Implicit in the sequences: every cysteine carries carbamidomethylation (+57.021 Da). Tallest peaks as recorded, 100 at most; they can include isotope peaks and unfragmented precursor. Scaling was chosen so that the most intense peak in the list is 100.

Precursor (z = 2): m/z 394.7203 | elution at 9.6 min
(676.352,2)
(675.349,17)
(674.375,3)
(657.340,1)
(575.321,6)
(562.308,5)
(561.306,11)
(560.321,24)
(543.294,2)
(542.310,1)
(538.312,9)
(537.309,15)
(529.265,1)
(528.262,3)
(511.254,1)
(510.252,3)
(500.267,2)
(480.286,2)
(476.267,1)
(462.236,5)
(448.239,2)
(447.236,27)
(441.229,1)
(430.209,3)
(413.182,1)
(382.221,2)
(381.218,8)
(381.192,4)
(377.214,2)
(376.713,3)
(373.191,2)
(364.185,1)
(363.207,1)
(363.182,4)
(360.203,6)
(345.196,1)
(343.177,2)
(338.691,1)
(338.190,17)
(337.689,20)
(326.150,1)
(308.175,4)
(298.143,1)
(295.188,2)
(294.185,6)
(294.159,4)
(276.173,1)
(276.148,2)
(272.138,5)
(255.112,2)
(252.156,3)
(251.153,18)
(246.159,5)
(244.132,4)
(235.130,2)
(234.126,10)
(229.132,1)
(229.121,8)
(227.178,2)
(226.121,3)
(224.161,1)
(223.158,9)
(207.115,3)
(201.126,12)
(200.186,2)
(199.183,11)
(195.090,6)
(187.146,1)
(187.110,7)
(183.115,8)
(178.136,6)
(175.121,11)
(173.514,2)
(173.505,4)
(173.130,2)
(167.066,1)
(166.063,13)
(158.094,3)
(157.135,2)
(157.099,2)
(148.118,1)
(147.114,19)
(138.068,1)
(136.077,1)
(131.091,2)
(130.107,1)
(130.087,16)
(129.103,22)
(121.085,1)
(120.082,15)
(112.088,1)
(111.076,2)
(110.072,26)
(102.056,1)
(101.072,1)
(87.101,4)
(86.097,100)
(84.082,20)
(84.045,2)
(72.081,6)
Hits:
  LDISANR (very high, 99%)
Theoretical neutral mass: 787.4188 Da | Precursor mass error: +9.2 ppm | Bonds covered: 5 of 6 | Source protein: Phenylalanine--tRNA ligase beta subunit (FRS1, P15624) | Position in protein: 54-60 | Order not fixed by the main ion series: A5-N6
Peak labels: 86.097 L/I immonium | 87.101 L/I immonium isotope | 112.088 R-NH3 immonium | 158.094 y1-NH3 | 175.121 y1 | 201.126 a2 | 229.121 b2 | 272.138 y2-NH3 | 343.177 y3-NH3 | 360.203 y3 | 430.209 y4-NH3 | 447.236 y4 | 448.239 y4 isotope | 542.310 y5-H2O | 543.294 y5-NH3 | 560.321 y5 | 657.340 y6-H2O | 675.349 y6 | 676.352 y6 isotope

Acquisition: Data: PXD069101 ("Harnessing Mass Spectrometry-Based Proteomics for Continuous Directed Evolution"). Species sampled: Saccharomyces cerevisiae. Freeze-dried yeast cells lysed in SDS buffer with heat and sonication, SP3 trypsin digestion; nanoflow C18 reversed-phase LC (26 min gradient) on Orbitrap Fusion, DDA, label-free (MaxQuant LFQ). Proteolysis: trypsin. Fragment ions were generated by HCD.